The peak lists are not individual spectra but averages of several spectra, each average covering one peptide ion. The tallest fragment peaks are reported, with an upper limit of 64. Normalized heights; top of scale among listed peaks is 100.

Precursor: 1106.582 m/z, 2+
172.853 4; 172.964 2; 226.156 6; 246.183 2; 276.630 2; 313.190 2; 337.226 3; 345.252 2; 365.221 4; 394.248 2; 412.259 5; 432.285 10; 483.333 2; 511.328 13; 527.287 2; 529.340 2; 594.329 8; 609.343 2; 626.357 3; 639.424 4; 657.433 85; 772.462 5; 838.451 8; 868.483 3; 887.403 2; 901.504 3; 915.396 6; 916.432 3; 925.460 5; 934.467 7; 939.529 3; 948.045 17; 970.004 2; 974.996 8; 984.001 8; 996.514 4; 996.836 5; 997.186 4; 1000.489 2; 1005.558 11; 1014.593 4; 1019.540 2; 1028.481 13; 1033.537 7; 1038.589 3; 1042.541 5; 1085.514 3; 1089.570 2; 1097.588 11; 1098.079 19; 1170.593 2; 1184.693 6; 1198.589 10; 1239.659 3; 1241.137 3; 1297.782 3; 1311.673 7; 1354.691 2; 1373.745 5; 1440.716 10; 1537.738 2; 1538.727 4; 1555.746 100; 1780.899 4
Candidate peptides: {"SDDNRNNVIGLLEDPKSVVK": "almost certain"}
Modifications: none
Formula: C93H158N28O34
Intensity explained: 82%
Backbone bonds with an ion: 13 of 19
Species: Escherichia coli
Residues the ladder does not order: S1-D2, N4-V8, P15-K16
Peak annotations:
1555.75 → b14
657.43 → y6
1098.08 → p-17^2
948.05 → y17^2
1028.48 → b9
511.33 → PKSVV internal
1005.56 → y18^2
1097.59 → p-18^2
1440.72 → b13
1198.59 → b11
432.29 → y4
975.00 → b18-18^2
984.00 → b18^2
1311.67 → b12
1033.54 → b19^2
934.47 → b17^2
226.16 → PK internal
915.40 → b8
1184.69 → y11
412.26 → PKSV internal
772.46 → y7
925.46 → b17-18^2
1014.59 → y9
1538.73 → b14-17
639.42 → y6-18
1780.90 → b16
1085.51 → b10
1297.78 → y12
939.53 → y17-17^2
901.50 → y8
246.18 → y2
345.25 → y3
1000.49 → a9
1170.59 → a11
1537.74 → b14-18
313.19 → PKS internal
887.40 → a8

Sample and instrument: Organism(s): Escherichia coli. Fragmentation: HCD.